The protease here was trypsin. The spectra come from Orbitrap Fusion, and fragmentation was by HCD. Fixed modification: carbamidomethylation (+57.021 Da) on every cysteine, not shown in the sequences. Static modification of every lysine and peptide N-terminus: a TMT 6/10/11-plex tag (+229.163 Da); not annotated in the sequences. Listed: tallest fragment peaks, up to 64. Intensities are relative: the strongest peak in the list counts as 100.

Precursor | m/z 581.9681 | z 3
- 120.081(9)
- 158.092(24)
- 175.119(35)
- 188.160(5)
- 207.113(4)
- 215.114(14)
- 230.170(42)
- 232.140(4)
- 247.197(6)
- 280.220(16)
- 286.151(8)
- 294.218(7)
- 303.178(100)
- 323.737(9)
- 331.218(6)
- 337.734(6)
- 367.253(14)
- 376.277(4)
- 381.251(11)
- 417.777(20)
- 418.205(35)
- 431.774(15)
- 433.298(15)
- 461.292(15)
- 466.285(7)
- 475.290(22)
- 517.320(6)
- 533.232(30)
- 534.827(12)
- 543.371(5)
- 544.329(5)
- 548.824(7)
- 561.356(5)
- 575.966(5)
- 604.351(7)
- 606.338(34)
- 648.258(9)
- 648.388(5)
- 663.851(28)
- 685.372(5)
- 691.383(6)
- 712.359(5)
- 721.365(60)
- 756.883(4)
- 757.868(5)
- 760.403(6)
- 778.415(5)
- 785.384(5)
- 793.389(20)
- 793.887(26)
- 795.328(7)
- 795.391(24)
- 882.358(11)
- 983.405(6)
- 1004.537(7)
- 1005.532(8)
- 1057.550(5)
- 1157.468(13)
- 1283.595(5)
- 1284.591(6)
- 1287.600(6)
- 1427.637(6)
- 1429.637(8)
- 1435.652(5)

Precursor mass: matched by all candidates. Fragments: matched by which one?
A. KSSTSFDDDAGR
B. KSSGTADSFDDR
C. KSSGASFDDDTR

A, which is KSSTSFDDDAGR. The b and y ions that match come to 20 for A, 7 for B and 7 for C.

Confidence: 99%
Explained peaks: imm F = 120.081 | y1-NH3 = 158.092 | y1 = 175.119 | y2-NH3 = 215.114 | tag ion = 230.170 | y2 = 232.140 | y3-NH3 = 286.151 | b1 2+ = 294.218 | y3 = 303.178 | b2 2+ = 337.734 | b3 2+ = 381.251 | y4 = 418.205 | b4 2+ = 431.774 | b5-H2O 2+ = 466.285 | b5 2+ = 475.290 | y5 = 533.232 | b6 2+ = 548.824 | precursor-H2O 3+ = 575.966 | b7 2+ = 606.338 | y6 = 648.258 | b8 2+ = 663.851 | b9-H2O 2+ = 712.359 | b9 2+ = 721.365 | b10 2+ = 756.883 | y7 = 795.328 | y8 = 882.358 | y9 = 983.405 | y11 = 1157.468